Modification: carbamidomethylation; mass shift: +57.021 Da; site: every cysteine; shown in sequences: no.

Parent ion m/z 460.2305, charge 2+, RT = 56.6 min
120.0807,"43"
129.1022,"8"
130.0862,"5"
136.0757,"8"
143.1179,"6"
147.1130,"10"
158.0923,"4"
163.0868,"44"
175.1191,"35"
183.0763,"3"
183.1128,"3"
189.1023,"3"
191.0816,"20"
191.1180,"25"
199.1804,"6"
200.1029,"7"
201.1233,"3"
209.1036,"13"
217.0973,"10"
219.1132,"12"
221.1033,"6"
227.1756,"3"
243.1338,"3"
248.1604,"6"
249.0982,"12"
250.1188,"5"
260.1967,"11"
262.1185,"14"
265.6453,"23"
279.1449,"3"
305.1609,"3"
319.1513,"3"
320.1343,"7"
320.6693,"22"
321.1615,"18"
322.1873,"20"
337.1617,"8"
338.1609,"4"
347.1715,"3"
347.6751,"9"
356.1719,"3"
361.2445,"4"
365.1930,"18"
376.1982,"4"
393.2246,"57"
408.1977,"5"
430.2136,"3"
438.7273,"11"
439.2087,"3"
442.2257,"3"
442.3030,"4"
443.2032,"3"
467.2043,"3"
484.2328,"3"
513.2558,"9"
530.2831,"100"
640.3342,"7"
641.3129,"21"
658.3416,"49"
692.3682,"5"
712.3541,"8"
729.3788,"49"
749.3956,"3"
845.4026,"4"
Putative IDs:
1) (+43.01)-FAQHAFR 0.99
Modifications: carbamylation on the N-terminus
Formula: C42H58N14O10
Calculated monoisotopic mass: 918.4460 Da
Error: +0.4 ppm
Share of listed intensity explained: 74%
Precursor neutral mass: 918.446 Da
Stretches of unproven order: none
Interpreted peaks:
ion	m/z
imm. F	120.08
y1-NH3	158.09
a1	163.09
y1	175.12
b1	191.08
internal-AF-CO	191.12
internal-AQ	200.10
internal-HA	209.10
internal-AF	219.11
b2	262.12
y4++	265.65
y2-NH3	305.16
y5-NH3++	321.16
y2	322.19
internal-AQH	337.16
internal-HAF	356.17
y6++	365.19
y3-NH3	376.20
y3	393.22
internal-AQHA	408.20
internal-QHAF	484.23
y4-NH3	513.26
y4	530.28
y5-NH3	641.31
y5	658.34
y6-NH3	712.35
y6	729.38

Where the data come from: The sample was prepared from Homo sapiens. The digestion used trypsin. The peptide ions were fragmented by HCD.